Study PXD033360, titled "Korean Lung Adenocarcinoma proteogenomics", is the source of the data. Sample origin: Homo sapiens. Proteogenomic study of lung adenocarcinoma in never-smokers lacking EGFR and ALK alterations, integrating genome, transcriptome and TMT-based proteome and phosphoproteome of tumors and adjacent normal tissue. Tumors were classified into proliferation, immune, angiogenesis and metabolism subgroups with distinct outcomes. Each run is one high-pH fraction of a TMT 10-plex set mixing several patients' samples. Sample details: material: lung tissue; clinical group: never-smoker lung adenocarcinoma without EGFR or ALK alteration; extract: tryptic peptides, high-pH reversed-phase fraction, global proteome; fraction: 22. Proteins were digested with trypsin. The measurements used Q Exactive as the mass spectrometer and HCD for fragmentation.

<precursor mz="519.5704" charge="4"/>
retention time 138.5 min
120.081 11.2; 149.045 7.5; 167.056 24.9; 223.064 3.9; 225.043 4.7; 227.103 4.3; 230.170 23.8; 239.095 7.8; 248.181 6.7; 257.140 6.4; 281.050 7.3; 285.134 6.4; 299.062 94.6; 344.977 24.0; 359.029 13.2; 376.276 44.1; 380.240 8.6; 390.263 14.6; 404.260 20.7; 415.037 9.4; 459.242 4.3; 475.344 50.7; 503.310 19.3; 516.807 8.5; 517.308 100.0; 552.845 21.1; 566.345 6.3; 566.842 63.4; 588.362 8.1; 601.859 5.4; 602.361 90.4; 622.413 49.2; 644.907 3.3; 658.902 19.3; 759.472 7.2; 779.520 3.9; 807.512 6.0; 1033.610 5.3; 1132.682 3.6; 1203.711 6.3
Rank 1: (tmt)-K(tmt)GYPEVALHFVK(tmt), probability 99%
Formula: C91[13C]12H162N19[15N]3O22
Calculated mass: 2074.2548 Da
Share of listed intensity explained: 64%
Protein's organism: Homo sapiens
Stretches of unproven order: K1-Y3, P4-E5
Interpreted peaks: 376.276: y1+; 475.344: y2+; 622.413: y3+; 759.472: y4+; 380.240: y4++; 807.512: b3+; 404.260: b3++; 1033.610: b5+; 517.308: b5++; 1132.682: b6+; 566.842: b6++; 1203.711: b7+; 602.361: b7++; 658.902: b8++; 779.520: a3+; 227.103: internal PE; 257.140: internal HF-CO; 285.134: internal HF; 120.081: F immonium; 230.170: intact tag